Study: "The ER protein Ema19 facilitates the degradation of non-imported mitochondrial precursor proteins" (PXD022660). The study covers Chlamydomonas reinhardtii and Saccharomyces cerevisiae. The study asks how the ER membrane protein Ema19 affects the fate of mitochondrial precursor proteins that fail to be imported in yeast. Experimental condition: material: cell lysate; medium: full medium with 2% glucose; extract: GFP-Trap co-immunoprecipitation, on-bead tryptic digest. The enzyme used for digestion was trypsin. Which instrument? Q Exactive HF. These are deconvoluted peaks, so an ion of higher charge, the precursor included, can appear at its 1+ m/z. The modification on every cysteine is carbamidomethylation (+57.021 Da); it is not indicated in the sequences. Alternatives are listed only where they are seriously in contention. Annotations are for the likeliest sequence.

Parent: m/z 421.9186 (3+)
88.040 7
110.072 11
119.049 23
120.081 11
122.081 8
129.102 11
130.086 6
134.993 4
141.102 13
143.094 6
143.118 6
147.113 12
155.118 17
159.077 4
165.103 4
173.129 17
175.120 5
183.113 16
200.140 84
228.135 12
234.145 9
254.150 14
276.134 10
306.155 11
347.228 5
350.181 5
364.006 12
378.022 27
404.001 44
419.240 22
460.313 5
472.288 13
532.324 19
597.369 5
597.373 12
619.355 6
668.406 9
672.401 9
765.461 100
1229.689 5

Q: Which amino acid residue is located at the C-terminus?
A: Lysine, written K.

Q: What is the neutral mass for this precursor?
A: 1262.734 Da; that is (m/z − 1.00728) times 3.

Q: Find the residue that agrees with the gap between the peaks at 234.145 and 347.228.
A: Spacing 113.083 -> leucine or isoleucine (L/I), residue mass 113.084.

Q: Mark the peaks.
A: 147.113 = y1+; 234.145 = y2+; 347.228 = y3+; 460.313 = y4+; 597.373 = y5+; 668.406 = y6+; 765.461 = y7+; 228.135 = b2+; 129.102 = y1-H2O+; 130.086 = y1-NH3+; 200.140 = a2+; 159.077 = int. AS; 306.155 = int. PAH; 419.240 = int. IPAH; 532.324 = int. PAHLI; 619.355 = int. PAHLIS; 110.072 = immonium H

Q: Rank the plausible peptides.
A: NIASIPAHLISK, probability 99%

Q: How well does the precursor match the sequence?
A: From the calculated m/z, 421.9188, an error of -0.6 ppm follows.